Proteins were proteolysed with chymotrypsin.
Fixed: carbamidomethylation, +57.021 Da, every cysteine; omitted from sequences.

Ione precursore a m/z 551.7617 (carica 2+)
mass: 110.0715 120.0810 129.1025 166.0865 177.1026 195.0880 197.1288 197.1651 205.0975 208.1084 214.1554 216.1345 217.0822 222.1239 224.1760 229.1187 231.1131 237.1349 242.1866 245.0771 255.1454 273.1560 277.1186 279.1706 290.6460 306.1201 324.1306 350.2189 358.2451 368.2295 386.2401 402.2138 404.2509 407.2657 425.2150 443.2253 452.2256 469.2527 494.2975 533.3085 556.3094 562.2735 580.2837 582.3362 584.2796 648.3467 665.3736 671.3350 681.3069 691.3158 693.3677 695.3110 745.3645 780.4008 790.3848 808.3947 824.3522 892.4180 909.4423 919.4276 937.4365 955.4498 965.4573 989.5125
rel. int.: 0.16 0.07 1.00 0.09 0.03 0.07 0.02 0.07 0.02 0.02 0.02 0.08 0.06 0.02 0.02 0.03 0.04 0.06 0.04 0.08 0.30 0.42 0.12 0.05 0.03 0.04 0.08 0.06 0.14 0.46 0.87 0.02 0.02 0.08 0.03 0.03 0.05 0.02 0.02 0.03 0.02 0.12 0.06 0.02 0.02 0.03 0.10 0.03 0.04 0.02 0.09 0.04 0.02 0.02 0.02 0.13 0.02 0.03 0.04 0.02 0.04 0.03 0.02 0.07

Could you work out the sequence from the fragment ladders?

The precursor's neutral mass is 1101.509 Da, given m/z 551.7617 and charge 2+.

For the b series, read from the N-terminus and start from a proton (1.007):
b2 195.0880: +194.0807 = possibly G + H
b3 324.1306: +129.0426 = E
b4 452.2256: +128.0950 = K
b5 580.2837: +128.0581 = Q
b6 693.3677: +113.0840 = L/I
b7 808.3947: +115.0270 = D
b8 937.4365: +129.0418 = E
What is left from the last b ion to MH+ less water: 147.07 = F

Together the steps give (194.0807 Da)EKQLDEF, with each open stretch written as its mass. Each L may be isoleucine.

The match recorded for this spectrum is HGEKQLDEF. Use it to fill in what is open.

HG accounts for the 194.0807 gap (calc. 194.080).
Total: 1101.509 Da calculated, 1101.509 Da from the precursor.

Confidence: confident, 99%
What each peak is: 110.0715 (immonium H), 808.3947 (b7), 277.1186 (y2-H2O), 562.2735 (b5-H2O), 665.3736 (a6), 166.0865 (y1), 693.3677 (b6), 324.1306 (b3), 195.0880 (b2), 120.0810 (immonium F), 580.2837 (b5), 452.2256 (b4), 306.1201 (b3-H2O), 909.4423 (a8), 937.4365 (b8), 443.2253 (internal GEKQ), 290.6460 (b5++), 790.3848 (b7-H2O), 965.4573 (y8), 780.4008 (a7), 919.4276 (b8-H2O)